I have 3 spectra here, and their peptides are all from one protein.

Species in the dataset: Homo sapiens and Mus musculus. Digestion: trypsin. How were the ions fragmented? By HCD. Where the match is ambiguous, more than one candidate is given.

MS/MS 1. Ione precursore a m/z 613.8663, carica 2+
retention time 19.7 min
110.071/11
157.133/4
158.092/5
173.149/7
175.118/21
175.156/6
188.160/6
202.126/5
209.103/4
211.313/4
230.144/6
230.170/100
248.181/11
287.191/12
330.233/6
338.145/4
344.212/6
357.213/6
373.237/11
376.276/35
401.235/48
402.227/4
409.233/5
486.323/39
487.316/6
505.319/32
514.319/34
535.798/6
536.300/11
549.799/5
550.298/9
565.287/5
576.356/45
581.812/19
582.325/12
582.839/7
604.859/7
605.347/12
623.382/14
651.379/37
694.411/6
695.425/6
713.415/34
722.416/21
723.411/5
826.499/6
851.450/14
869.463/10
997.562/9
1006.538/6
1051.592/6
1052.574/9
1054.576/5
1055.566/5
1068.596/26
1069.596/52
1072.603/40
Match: [+229.1629]-GNIHAEK[+229.1629]
How sure: almost certain
Identified fragments: 110.071: imm(H); 209.103: HA internal; 230.170: intact tag; 287.191: b1; 338.145: HAE internal; 357.213: y4++; 373.237: a2; 376.276: y1; 401.235: b2; 486.323: a3; 505.319: y2; 514.319: b3; 576.356: y3; 604.859: parent-H2O++; 623.382: a4; 651.379: b4; 713.415: y4; 722.416: b5; 826.499: y5; 851.450: b6

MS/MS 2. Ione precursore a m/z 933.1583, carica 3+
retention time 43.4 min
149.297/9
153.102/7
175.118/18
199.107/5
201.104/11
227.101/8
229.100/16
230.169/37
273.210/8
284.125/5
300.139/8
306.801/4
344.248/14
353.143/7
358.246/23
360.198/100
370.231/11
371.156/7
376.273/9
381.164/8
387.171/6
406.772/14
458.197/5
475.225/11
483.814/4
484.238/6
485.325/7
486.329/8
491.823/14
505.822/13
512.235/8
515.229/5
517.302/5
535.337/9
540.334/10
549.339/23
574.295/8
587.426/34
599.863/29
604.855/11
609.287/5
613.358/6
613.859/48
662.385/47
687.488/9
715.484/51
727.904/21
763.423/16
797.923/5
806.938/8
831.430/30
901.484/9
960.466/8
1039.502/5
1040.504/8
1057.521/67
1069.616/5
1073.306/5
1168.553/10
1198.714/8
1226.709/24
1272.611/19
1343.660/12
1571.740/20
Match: [+229.1629]-K[+229.1629]QPPTSEPMASQPEGSLVDGQR
How sure: almost certain
Identified fragments: 175.118: y1; 199.107: PT internal; 201.104: PM-CO internal; 227.101: EP internal; 229.100: PM internal; 230.169: intact tag; 284.125: PEG internal; 358.246: b2++; 360.198: y3; 371.156: PEGS internal; 387.171: PMAS internal; 406.772: b3++; 458.197: y4-NH3; 475.225: y4; 484.238: PEGSL internal; 505.822: b5++; 512.235: PPTSE internal; 515.229: PMASQ internal; 540.334: b6-H2O++; 549.339: b6++; 574.295: y5; 587.426: b1; 604.855: b7-H2O++; 609.287: PPTSEP internal; 613.859: b7++; 662.385: b8++; 687.488: a2; 715.484: b2; 727.904: b9++; 763.423: b10++; 806.938: b11++; 831.430: y8; 960.466: y9; 1040.504: y10-NH3; 1057.521: y10; 1168.553: y11-NH3; 1198.714: a7; 1226.709: b7; 1272.611: y12; 1343.660: y13; 1571.740: y15

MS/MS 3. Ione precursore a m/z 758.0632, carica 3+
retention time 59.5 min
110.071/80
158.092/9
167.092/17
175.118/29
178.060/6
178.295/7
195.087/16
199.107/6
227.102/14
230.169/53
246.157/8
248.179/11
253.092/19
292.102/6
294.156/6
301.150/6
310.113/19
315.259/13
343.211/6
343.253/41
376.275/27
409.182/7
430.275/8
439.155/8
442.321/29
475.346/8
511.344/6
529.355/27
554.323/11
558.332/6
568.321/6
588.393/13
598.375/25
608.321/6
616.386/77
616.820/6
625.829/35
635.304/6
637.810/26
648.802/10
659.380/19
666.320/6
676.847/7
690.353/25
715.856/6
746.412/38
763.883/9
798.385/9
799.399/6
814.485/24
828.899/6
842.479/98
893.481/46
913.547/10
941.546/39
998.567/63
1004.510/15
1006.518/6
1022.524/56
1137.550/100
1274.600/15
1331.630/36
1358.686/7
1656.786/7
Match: [+229.1629]-LVSSPEVGHDEFSTQALAR
How sure: almost certain
Identified fragments: 110.071: imm(H); 158.092: y1-NH3; 167.092: GH-CO internal; 175.118: y1; 195.087: GH internal; 199.107: PE-CO internal; 227.102: PE internal; 230.169: intact tag; 246.157: y2; 253.092: HD internal; 294.156: VGH internal; 301.150: TQA internal; 310.113: GHD internal; 315.259: a1; 343.253: b1; 409.182: VGHD internal; 430.275: y4; 439.155: GHDE internal; 442.321: b2; 511.344: b3-H2O; 529.355: b3; 558.332: y5; 568.321: b9++; 588.393: a4; 598.375: b4-H2O; 616.386: b4; 616.820: b10-H2O++; 625.829: b10++; 637.810: y11++; 659.380: y6; 666.320: y12++; 690.353: b11++; 715.856: y13++; 746.412: y7; 763.883: b12++; 798.385: b13-H2O++; 814.485: a6; 828.899: y15++; 842.479: b6; 893.481: y8; 913.547: a7; 941.546: b7; 998.567: b8; 1004.510: y9-H2O; 1022.524: y9; 1137.550: y10; 1274.600: y11; 1331.630: y12; 1656.786: y15

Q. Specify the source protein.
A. Spectrin beta chain (Sptbn2, Q68FG2, Mus musculus).